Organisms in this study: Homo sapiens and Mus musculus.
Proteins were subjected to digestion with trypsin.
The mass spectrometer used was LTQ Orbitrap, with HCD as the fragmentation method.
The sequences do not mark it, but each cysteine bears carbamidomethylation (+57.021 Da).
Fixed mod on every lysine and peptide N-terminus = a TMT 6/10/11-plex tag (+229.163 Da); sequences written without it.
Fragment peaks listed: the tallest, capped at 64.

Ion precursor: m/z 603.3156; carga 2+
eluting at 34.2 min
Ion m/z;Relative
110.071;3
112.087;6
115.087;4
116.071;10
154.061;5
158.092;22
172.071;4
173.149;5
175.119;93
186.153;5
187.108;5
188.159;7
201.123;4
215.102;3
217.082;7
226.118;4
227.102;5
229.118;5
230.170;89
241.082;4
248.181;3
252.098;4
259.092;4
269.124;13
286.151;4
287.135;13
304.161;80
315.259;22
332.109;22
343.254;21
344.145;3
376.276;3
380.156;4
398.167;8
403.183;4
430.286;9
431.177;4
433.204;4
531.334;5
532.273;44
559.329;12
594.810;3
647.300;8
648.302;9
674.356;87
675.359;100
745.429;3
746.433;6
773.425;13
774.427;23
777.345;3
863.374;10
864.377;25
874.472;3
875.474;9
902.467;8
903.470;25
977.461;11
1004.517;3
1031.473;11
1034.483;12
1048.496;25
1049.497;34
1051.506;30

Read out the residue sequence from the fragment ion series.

For the precursor at m/z 603.3156 in charge state 2+, the neutral mass is 1204.617 Da.

y series read C-terminus first; origin at water plus a proton (19.018):
y1 175.119: +156.101 = R
y2 304.161: +129.042 = E
y3 433.204: +129.043 = E
y4 532.273: +99.069 = V
y5 647.300: +115.027 = D
y7 863.374: +216.074 = a gap that could be D + T, or E + S
Gap between the last y ion and the whole peptide (MH+): 342.25 = L/I with the terminal +229.16

Beginning at a proton (1.007), read the b ions from the N-terminus:
b1 343.254: +342.247 = L/I with the terminal +229.16
b2 430.286: +87.032 = S
b3 559.329: +129.043 = E
b4 674.356: +115.027 = D
b5 773.425: +99.069 = V
b6 902.467: +129.042 = E
Beyond the last b ion, up to the whole peptide (MH+, less water): 285.15 = a gap that could be E + R, or V + W

The matched peptide is ISEDVEER, calculated mass 1204.614 Da. The steps do not tell L from I, so the letters chosen there are not shown by the ladders.

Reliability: almost certain, 99%
Peaks accounted for: 112.087: Imm-R-NH3, 158.092: y1-NH3, 175.119: y1, 187.108: int(DV-CO), 201.123: int(VE-CO), 215.102: int(DV), 217.082: int(SE), 229.118: int(VE), 230.170: whole tag, 241.082: int(EE-H2O), 259.092: int(EE), 286.151: y2-H2O, 287.135: y2-NH3, 304.161: y2, 315.259: a1, 332.109: int(SED), 343.254: b1, 344.145: int(EDV), 430.286: b2, 431.177: int(SEDV), 433.204: y3, 531.334: a3, 532.273: y4, 559.329: b3, 647.300: y5, 674.356: b4, 745.429: a5, 773.425: b5, 863.374: y7, 874.472: a6, 902.467: b6